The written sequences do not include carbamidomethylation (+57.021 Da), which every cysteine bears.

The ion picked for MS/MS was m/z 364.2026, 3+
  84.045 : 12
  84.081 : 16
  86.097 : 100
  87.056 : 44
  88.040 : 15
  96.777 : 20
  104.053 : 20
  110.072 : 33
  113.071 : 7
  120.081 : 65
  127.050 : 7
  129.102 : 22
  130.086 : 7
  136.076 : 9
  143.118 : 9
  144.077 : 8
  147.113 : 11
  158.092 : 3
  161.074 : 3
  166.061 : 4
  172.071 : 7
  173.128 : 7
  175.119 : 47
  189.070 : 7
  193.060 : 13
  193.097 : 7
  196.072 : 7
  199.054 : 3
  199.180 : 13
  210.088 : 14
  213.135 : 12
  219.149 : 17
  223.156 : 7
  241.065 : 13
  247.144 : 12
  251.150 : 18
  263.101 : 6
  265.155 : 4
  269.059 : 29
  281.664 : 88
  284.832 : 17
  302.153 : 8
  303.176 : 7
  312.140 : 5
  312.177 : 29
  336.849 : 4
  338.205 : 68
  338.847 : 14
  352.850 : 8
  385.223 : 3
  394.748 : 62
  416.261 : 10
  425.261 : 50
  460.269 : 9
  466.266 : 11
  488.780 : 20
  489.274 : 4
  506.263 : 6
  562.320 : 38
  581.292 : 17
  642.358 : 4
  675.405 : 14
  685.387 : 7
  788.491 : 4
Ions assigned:
86.097	imm L/I
87.056	a1
104.053	imm M
110.072	imm H
144.077	a2
158.092	y1-NH3
161.074	internal GM-CO
172.071	b2
175.119	y1
189.070	internal GM
213.135	y3(2+)
223.156	internal LH-CO
251.150	internal LH
281.664	y4(2+)
302.153	internal GML
312.177	y2
338.205	y5(2+)
394.748	y6(2+)
425.261	y3
460.269	y7(2+)
488.780	y8(2+)
562.320	y4
675.405	y5
788.491	y6
Peptide: NGMLLHIHR (prob. 99%)
Modifications: none | Formula: C47H79N17O11S | Precursor mass error: -0.5 ppm | Share of listed intensity explained: 60% | Bond coverage: 8 of 8 | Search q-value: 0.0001 | Residues the ladder does not order: none

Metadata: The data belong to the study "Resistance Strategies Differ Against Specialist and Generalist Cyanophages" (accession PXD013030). The sample: organism: Synechococcus; treatment: cyanophage infection. Peptides were generated by digestion with trypsin. Recorded with HCD fragmentation (instrument: Q Exactive).